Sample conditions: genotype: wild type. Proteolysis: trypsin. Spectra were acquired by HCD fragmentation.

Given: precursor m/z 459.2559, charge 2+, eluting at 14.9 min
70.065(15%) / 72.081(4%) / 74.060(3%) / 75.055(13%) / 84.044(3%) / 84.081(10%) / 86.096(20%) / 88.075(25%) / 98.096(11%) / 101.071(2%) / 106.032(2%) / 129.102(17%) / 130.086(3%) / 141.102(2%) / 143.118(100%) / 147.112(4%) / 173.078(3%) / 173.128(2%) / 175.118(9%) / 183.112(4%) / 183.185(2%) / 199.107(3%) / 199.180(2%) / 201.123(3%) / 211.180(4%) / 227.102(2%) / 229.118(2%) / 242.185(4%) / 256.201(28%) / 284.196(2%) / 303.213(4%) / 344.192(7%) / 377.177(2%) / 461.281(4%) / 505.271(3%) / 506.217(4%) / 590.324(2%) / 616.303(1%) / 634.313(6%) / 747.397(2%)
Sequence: [+57.0215]-ILESDRK [fair]
Peak assignments: 147.112 (y1), 303.213 (y2), 505.271 (y4), 634.313 (y5), 747.397 (y6), 284.196 (b2), 129.102 (y1-H2O), 130.086 (y1-NH3), 616.303 (y5-H2O), 143.118 (a1), 256.201 (a2), 84.044 (immonium E-H2O), 84.081 (immonium K-NH3), 86.096 (immonium L/I)